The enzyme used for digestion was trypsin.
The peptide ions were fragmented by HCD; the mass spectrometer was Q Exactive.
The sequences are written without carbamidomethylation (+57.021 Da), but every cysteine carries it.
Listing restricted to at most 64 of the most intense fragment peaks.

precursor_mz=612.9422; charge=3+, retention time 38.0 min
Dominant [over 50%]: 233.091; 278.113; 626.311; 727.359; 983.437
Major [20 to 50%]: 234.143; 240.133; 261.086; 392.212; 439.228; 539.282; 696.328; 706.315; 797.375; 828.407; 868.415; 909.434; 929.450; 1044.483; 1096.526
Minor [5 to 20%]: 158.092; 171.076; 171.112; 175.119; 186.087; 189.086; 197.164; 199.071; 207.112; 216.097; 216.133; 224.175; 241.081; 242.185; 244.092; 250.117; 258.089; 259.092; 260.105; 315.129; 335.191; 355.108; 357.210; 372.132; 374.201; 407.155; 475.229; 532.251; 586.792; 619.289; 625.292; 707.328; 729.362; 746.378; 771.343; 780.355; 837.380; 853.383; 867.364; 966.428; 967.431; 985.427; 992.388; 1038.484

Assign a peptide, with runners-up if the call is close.
YNEEEKDTTTSFGTSK
Reliability: confident

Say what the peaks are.
mz,ion
171.076,internal-TS-H2O
189.086,internal-TS
216.097,internal-NE-CO
216.133,y2-H2O
234.143,y2
241.081,internal-EE-H2O
244.092,internal-NE
250.117,a2
259.092,internal-EE
260.105,b2-H2O
261.086,b2-NH3
278.113,b2
335.191,y3
374.201,y4-H2O
392.212,y4
407.155,b3
539.282,y5
586.792,y11(2+)
626.311,y6
727.359,y7
771.343,y14-H2O(2+)
780.355,y14(2+)
828.407,y8
837.380,y15(2+)
929.450,y9
992.388,b8-NH3
1044.483,y10

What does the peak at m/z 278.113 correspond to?
m/z 278.113 represents b2, namely the first 2 residues (YN), charge 1+.